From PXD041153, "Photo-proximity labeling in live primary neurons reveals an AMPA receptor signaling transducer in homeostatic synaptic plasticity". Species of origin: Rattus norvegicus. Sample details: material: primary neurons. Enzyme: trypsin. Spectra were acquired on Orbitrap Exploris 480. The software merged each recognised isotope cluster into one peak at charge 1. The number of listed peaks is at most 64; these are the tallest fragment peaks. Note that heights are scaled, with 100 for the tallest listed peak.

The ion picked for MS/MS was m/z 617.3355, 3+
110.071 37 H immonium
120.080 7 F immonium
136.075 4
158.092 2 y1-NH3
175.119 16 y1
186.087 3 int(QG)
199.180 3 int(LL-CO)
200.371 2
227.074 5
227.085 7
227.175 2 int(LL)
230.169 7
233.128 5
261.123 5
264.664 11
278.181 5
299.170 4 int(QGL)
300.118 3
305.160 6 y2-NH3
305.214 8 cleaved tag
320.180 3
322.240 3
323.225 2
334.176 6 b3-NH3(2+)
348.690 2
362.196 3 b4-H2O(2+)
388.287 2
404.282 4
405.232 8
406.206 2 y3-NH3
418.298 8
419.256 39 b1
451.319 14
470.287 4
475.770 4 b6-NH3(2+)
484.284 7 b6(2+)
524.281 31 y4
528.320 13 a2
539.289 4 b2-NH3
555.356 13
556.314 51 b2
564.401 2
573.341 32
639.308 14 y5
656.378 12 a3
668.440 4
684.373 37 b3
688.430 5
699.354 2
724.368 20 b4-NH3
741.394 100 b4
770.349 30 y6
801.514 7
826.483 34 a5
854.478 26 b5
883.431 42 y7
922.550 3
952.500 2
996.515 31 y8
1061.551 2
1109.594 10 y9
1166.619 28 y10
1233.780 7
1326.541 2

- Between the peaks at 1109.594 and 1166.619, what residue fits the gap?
  Gap 57.025: glycine (G), residue mass 57.021.

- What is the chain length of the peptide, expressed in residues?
  Residue count: 13.

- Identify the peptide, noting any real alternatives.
  1. [+304.2071]-NHQGLLLMDTTFR [0.99]

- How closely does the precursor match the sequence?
  The calculated m/z comes out at 617.3353, for an error of +0.3 ppm.